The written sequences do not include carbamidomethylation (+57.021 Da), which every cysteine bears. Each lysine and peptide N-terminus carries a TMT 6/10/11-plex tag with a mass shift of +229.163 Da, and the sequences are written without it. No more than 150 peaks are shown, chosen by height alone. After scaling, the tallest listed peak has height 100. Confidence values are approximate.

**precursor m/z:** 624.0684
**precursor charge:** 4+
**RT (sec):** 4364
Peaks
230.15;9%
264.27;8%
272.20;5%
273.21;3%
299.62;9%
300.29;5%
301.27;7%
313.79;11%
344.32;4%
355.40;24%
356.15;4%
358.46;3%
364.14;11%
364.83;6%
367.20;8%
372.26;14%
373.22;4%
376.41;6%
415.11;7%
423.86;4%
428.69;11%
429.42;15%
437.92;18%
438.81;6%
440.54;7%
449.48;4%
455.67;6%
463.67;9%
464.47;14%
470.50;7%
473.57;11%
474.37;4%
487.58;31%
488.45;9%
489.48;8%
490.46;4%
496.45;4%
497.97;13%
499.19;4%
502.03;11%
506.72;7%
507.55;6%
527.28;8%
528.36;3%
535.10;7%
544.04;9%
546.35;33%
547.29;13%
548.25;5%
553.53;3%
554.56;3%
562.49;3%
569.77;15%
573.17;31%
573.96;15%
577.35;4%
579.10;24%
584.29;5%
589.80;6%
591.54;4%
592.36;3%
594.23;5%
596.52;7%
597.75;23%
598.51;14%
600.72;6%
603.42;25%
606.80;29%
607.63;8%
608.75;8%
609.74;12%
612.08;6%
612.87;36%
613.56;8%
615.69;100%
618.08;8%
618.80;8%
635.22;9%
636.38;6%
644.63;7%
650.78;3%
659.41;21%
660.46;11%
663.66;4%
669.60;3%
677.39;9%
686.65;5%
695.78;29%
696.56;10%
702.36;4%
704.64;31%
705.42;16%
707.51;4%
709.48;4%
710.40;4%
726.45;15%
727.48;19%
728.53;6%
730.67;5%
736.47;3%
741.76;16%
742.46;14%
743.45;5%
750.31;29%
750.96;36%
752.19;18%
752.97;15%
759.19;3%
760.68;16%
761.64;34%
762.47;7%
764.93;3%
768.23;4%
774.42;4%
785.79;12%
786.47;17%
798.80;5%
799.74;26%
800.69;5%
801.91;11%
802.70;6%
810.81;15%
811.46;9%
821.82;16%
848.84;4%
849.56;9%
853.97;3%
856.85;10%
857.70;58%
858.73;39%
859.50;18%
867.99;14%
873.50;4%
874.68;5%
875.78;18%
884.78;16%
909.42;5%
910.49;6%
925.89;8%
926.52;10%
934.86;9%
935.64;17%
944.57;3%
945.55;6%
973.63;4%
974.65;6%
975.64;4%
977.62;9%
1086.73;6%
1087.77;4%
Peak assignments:
313.79  b3++
367.20  b1+
437.92  b5++
487.58  b6++
527.28  b2+
544.04  b7++
546.35  y5+
547.29  y5+ M+1
659.41  y6+
660.46  y6+ M+1
704.64  y12++
727.48  b4+
728.53  b4+ M+1
742.46  y7-H2O+
810.81  y14++
934.86  y16++
973.63  b6+
1086.73  b7+
1087.77  b7+ M+1
Sequences that fit:
- HCVTFVLHEEDHTLGNSLR - very high
Modifications: only the fixed ones
Formula: C105[13C]4H170N31[15N]O33S
Calculated mass: 2492.2433 Da
Matched intensity: 16%
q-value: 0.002
Protein match: DNA-directed RNA polymerases I and III subunit RPAC2 (POLR1D, P0DPB6)

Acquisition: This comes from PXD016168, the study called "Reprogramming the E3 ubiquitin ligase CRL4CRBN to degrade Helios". Taxon: Homo sapiens. Recorded for this sample: run type: fraction series; strain: Jurkat; material: cells; health: T-cell acute lymphoblastic leukemia cell line; time: 4 hours; tmt channels: vehicle (DMSO) x3, ALV1 1 µM, ALV2 1 µM; fraction: 18. Digestion was done with trypsin. These are CID spectra acquired on Orbitrap Fusion Lumos. Expect fragment mass errors of up to 0.5 m/z.